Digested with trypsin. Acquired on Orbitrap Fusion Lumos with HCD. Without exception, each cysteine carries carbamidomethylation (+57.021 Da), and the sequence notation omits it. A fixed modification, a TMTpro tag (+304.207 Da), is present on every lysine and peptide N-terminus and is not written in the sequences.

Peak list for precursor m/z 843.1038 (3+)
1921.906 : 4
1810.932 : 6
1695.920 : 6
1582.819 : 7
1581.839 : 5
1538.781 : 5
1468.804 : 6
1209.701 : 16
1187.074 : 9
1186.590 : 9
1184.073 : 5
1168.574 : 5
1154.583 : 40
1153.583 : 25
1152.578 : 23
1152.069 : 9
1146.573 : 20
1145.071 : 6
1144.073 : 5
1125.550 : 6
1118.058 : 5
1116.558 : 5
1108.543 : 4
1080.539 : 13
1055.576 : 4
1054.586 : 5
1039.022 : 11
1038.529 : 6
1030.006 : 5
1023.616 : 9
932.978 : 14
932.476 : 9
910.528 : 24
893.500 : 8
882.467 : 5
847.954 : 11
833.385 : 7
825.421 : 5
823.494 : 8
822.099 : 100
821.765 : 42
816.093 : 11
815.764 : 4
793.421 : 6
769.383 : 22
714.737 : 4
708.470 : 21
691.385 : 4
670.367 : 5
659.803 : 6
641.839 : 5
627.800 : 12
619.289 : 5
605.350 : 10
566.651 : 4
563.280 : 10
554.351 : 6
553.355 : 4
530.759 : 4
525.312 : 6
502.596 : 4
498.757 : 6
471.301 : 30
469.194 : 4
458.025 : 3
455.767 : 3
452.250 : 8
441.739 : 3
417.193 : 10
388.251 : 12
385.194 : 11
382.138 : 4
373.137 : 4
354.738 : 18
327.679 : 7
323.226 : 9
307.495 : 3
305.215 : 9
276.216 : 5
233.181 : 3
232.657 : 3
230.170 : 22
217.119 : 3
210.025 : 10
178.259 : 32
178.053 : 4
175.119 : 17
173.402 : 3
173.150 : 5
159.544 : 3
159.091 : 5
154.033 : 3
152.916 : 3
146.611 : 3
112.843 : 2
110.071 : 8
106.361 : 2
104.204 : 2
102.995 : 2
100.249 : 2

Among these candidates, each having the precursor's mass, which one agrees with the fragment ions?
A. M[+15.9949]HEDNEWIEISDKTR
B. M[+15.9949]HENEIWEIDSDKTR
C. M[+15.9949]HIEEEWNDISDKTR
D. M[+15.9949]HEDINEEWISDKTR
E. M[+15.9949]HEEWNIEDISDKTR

M[+15.9949]HEDINEEWISDKTR, labeled D. Matches among the b and y ions: 12 for A, 9 for B, 9 for C, 17 for D and 9 for E.

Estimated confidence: 0.90
Identified fragments: y1 175.119; y3 708.470; y3^2+ 354.738; y4 823.494; y5 910.528; y5^2+ 455.767; y6 1023.616; y7 1209.701; y7^2+ 605.350; y10 1581.839; y11^2+ 847.954; y14^2+ 1038.529; b1 452.250; b4 833.385; b4^2+ 417.193; b6^2+ 530.759; b8^2+ 659.803; y5-NH3 893.500; y14-NH3^2+ 1030.006; b2-CH4SO 525.312; b4-CH4SO 769.383; b5-CH4SO 882.467; b7-CH4SO 1125.550; b13-NH3^2+ 1118.058; b14-NH3^2+ 1168.574; p-CH4SO^3+ 821.765; int(NEE) 373.137; int(HED) 382.138; immonium H 110.071; immonium W 159.091; whole tag 305.215; p-CH4SO^3+ isotope 822.099